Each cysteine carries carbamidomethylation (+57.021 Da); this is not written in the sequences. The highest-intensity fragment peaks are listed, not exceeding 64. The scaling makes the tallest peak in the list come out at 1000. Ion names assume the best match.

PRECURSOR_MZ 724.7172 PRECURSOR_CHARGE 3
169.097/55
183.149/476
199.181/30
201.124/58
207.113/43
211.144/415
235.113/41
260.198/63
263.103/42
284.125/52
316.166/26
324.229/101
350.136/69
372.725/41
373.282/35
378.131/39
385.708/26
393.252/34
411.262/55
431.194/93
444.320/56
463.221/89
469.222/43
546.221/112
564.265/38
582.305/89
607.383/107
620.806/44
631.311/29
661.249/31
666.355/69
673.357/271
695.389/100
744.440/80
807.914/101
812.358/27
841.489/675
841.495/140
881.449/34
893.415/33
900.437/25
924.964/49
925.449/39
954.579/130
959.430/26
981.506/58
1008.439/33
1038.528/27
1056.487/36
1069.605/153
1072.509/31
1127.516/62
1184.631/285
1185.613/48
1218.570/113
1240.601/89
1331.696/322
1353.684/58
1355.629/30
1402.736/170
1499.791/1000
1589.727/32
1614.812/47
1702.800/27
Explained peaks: int. PA 169.097, a2 183.149, int. LS 201.124, b2 211.144, y2 260.198, int. FD 263.103, int. DPA 284.125, int. PAF 316.166, b3 324.229, int. SFD 350.136, y6++ 372.725, y3 373.282, int. FDD 378.131, b4-H2O 393.252, b4 411.262, int. FDPA 431.194, y4 444.320, int. LSFD 463.221, int. PHYA 469.222, int. PAFDD 546.221, int. PHYAL 582.305, y5 607.383, y11++ 666.355, b6 673.357, int. PHYALL 695.389, y6 744.440, y14++ 807.914, y7 841.495, y15++ 881.449, b16++ 900.437, y16++ 924.964, y8 954.579, y17++ 981.506, y9 1069.605, y10 1184.631, b11 1218.570, y11 1331.696, y12 1402.736, y13 1499.791, y14 1614.812
Best candidate: PLLSFDPAFDDLPHYALLK
Estimated probability: 99%
Molecular formula: C105H154N22O28 | Precursor error: -0.2 ppm | Explained intensity: 77% | Bond coverage: 16 of 18 | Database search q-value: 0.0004 | Protein match: Ribosome biogenesis protein BRX1 homolog (Brix1, Q9DCA5) | Position in protein: 164-182 | Organism: Mus musculus | Precursor neutral mass: 2171.130 Da

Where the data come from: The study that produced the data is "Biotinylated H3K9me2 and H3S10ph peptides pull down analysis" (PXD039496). This sample is of Mus musculus origin. Experimental condition: strain: EGFP-SSC cell line; material: spermatogonial stem cell lysate; treatment: H3S10ph peptide bait; time: 48 h differentiation co-culture; extract: biotin-streptavidin peptide pull-down, on-bead digest. Digested with trypsin. Data were collected on Orbitrap Fusion Lumos. The peak lists were processed by MaxQuant, which moves fragments of known charge to their 1+ m/z.